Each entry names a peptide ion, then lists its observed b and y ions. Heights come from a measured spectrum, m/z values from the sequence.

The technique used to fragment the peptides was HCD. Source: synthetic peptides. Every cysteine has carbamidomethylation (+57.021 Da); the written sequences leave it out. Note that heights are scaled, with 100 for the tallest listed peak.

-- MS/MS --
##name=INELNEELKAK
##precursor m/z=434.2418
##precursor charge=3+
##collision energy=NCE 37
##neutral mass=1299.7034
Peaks
147.113	54 (y1)
218.150	100 (y2)
228.134	72 (b2)
230.168	5 (y4 2+)
346.245	81 (y3)
357.177	68 (b3)
416.232	7 (y7 2+)
459.329	64 (y4)
470.261	4 (b4)
472.774	5 (y8 2+)
542.288	4 (b9 2+)
588.372	48 (y5)
717.414	46 (y6)
831.457	80 (y7)
944.541	35 (y8)
1073.584	2 (y9)
1083.568	7 (b9)

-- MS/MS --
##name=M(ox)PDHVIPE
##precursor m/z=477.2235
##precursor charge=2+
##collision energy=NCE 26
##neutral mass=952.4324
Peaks
245.113	100 (y2)
298.628	2 (b5 2+)
355.171	2 (b6 2+)
497.181	4 (b4)
596.250	20 (b5)
709.334	54 (b6)

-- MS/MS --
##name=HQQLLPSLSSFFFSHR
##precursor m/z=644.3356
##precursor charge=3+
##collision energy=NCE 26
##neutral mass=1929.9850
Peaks
175.119	10 (y1)
254.137	2 (b4 2+)
266.125	18 (b2)
310.679	10 (b5 2+)
312.178	8 (y2)
347.177	10 (y5 2+)
359.206	2 (b6 2+)
394.183	9 (b3)
399.210	17 (y3)
402.722	8 (b7 2+)
420.711	10 (y6 2+)
459.264	9 (b8 2+)
464.227	12 (y7 2+)
502.780	13 (b9 2+)
507.267	27 (b4)
507.743	21 (y8 2+)
546.278	45 (y4)
564.285	10 (y9 2+)
620.352	100 (b5)
656.328	56 (y11 2+)
693.347	66 (y5)
712.870	9 (y12 2+)
769.412	4 (y13 2+)
804.436	34 (b7)
833.441	13 (y14 2+)
840.415	36 (y6)
897.470	4 (y15 2+)
917.520	15 (b8)
927.447	41 (y7)
1004.552	3 (b9)
1014.479	55 (y8)
1091.584	11 (b10)
1127.563	4 (y9)
1214.595	6 (y10)
1238.653	4 (b11)
1311.648	18 (y11)

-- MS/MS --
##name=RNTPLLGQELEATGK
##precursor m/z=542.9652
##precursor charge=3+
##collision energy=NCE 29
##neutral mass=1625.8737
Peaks
147.113	2 (y1)
204.134	10 (y2)
235.130	9 (b4 2+)
291.672	2 (b5 2+)
305.182	11 (y3)
309.676	2 (y6 2+)
348.214	6 (b6 2+)
372.199	17 (b3)
376.219	16 (y4)
376.724	7 (b7 2+)
438.227	3 (y8 2+)
466.738	1 (y9 2+)
505.262	26 (y5)
523.280	2 (y10 2+)
582.336	100 (b5)
618.346	35 (y6)
695.420	46 (b6)
747.388	36 (y7)
752.441	17 (b7)
875.447	10 (y8)
880.500	8 (b8)
932.468	36 (y9)
1009.543	7 (b9)
1045.552	7 (y10)

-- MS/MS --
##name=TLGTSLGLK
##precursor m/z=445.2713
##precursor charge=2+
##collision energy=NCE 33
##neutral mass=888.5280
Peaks
147.113	21 (y1)
215.139	20 (b2)
260.197	20 (y2)
272.160	4 (b3)
317.218	26 (y3)
430.302	9 (y4)
517.334	11 (y5)
618.382	8 (y6)
675.404	100 (y7)
788.488	7 (y8)

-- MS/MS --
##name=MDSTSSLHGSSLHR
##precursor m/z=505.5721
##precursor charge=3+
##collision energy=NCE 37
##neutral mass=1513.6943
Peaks
175.119	29 (y1)
247.075	17 (b2)
312.178	7 (y2)
334.107	2 (b3)
397.207	54 (y7 2+)
425.262	1 (y3)
453.749	6 (y8 2+)
497.265	7 (y9 2+)
512.294	7 (y4)
540.781	11 (y10 2+)
591.305	8 (y11 2+)
599.326	14 (y5)
634.821	14 (y12 2+)
656.347	100 (y6)
692.334	13 (y13 2+)
793.406	65 (y7)
906.490	15 (y8)
993.522	10 (y9)
1080.554	13 (y10)
1181.602	2 (y11)

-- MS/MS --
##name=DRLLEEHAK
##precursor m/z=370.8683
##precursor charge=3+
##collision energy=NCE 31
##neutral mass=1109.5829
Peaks
147.113	77 (y1)
178.108	15 (y3 2+)
218.150	32 (y2)
272.135	87 (b2)
355.209	37 (y3)
385.219	100 (b3)
484.251	14 (y4)
498.303	68 (b4)
613.294	27 (y5)
627.346	39 (b5)
756.389	21 (b6)

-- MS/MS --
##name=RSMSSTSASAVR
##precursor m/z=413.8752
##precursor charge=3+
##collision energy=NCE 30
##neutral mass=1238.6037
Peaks
175.119	44 (y1)
216.632	1 (y4 2+)
244.140	3 (b2)
274.187	11 (y2)
345.224	20 (y3)
375.181	10 (b3)
432.257	100 (y4)
462.213	24 (b4)
503.294	49 (y5)
549.245	26 (b5)
590.326	49 (y6)
650.293	14 (b6)
691.373	3 (y7)
737.325	11 (b7)
808.362	3 (b8)

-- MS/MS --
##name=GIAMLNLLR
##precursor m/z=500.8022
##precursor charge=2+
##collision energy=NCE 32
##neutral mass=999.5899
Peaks
171.113	40 (b2)
175.119	17 (y1)
242.150	34 (b3)
288.203	3 (y2)
314.711	3 (y5 2+)
373.190	4 (b4)
401.287	9 (y3)
515.330	38 (y4)
628.414	69 (y5)
759.455	48 (y6)
830.492	100 (y7)